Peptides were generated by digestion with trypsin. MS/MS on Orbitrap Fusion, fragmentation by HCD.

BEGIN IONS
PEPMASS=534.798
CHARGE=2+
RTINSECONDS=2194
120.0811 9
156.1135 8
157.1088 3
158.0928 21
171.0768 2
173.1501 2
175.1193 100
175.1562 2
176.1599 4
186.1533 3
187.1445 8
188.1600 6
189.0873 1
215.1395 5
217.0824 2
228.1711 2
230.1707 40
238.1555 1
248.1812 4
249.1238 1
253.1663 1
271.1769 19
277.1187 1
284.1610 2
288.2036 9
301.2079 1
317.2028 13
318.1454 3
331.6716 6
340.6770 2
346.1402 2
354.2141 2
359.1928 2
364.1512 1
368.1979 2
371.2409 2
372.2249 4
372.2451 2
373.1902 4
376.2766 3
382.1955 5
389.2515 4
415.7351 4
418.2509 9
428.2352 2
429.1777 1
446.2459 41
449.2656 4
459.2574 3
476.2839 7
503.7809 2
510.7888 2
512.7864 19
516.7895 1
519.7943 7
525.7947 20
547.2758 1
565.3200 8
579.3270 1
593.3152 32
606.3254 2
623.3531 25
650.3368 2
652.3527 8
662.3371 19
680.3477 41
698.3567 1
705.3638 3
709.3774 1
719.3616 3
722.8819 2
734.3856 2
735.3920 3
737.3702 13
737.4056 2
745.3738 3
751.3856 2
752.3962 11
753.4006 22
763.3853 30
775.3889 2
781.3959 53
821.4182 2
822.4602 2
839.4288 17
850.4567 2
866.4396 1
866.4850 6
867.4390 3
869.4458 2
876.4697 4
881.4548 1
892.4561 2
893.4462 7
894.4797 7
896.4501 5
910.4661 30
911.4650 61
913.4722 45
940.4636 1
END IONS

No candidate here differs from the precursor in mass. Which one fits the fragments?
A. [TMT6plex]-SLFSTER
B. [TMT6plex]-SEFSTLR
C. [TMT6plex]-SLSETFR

The answer is B.

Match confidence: 99%
Explained peaks: y1 (175.12), y2 (288.20), y3 (389.25), y4 (476.28), y5 (623.35), y6 (752.40), b1 (317.20), b2 (446.25), b3 (593.32), b4 (680.35), b5 (781.40), b6 (894.48), y1-H2O (157.11), y1-NH3 (158.09), y2-NH3 (271.18), y3-H2O (371.24), y3-NH3 (372.22), y4-NH3 (459.26), y5-NH3 (606.33), y6-H2O (734.39), b2-H2O (428.24), b4-H2O (662.34), b5-H2O (763.39), b6-H2O (876.47), a2 (418.25), a3 (565.32), a4 (652.35), a5 (753.40), a6 (866.49), precursor-H2O^2 (525.79), internal ST-H2O (171.08), internal TL-CO (187.14), internal ST (189.09), internal TL (215.14), internal EF-CO (249.12), internal EF (277.12), internal EFS-H2O (346.14), internal EFS (364.15), immonium F (120.08), intact tag (230.17)